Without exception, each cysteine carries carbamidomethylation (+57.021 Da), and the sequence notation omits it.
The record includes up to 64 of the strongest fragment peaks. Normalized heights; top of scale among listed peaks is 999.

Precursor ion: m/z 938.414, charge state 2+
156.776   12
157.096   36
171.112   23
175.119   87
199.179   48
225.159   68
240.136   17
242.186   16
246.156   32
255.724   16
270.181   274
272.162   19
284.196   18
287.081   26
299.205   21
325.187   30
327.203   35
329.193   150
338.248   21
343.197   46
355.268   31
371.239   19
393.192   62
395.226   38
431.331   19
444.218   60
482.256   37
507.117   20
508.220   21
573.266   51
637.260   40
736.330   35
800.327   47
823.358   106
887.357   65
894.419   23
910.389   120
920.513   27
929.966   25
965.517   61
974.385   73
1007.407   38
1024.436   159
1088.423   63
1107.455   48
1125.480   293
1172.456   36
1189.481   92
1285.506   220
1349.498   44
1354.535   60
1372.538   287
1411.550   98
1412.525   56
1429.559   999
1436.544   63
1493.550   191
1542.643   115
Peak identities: {"175.12": "y1 +R", "246.16": "y2 +A", "393.19": "y3 +M[Oxidation]", "508.22": "y4 +D", "637.26": "y5 +E", "800.33": "y6 +Y", "887.36": "y7 +S", "974.39": "y8 +S", "1088.42": "y9 +N", "1189.48": "y10 +T", "1349.50": "y11 +C", "1436.54": "y12 +S", "1493.55": "y13 +G", "157.10": "b2 +VG", "270.18": "b3 +L", "329.19": "y3-64", "444.22": "y4-64", "573.27": "y5-64", "736.33": "y6-64", "823.36": "y7-64", "910.39": "y8-64", "1024.44": "y9-64", "1125.48": "y10-64", "1172.46": "y10-17", "1285.51": "y11-64", "1372.54": "y12-64", "1429.56": "y13-64", "1542.64": "y14-64", "242.19": "a3", "284.20": "GLI internal"}
Best candidate: VGLIGSCTNSSYEDM[Oxidation]AR
How sure: high, 99%
Modifications: oxidation on M15
Theoretical neutral mass: 1874.8139 Da
Protein match: aconitate hydratase (g.37025, A0A1B6G2I2)
Location: 152-168
Neutral mass: 1874.813 Da
Stretches of unproven order: V1-G2

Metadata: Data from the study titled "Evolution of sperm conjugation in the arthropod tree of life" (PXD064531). The sample: organism: Cuerna striata; material: spermatostyles (pooled from several males); extract: SDS-PAGE gel slice, in-gel tryptic digest; fraction: gel slice 2. Cleavage enzyme: trypsin. Instrument for these spectra: Orbitrap Fusion Lumos.